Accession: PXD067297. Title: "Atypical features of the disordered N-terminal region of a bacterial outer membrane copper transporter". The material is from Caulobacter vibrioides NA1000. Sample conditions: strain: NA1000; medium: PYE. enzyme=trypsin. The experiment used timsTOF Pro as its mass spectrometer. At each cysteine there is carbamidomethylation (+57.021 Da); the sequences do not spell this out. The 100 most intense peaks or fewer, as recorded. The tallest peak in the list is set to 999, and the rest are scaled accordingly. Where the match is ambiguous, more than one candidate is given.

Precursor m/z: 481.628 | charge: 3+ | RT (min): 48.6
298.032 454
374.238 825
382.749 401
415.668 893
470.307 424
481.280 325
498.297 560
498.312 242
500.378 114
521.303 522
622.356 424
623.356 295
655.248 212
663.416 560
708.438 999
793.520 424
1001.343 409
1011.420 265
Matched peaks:
374.238	y3
470.307	a4
498.297	b4
521.303	y4
622.356	y5
623.356	y5 iso1
708.438	b6
Call: LRDIPIITFINK
Reliability: 90%
Runners-up: none
Calculated mass: 1441.8657 Da
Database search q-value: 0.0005
Source protein: Peptide chain release factor 3 (prfC, A0A0H3C769)
Residues: 131-142
Organism: Caulobacter vibrioides
Residues the ladder does not order: L1-I4, P5-I6, I10-K12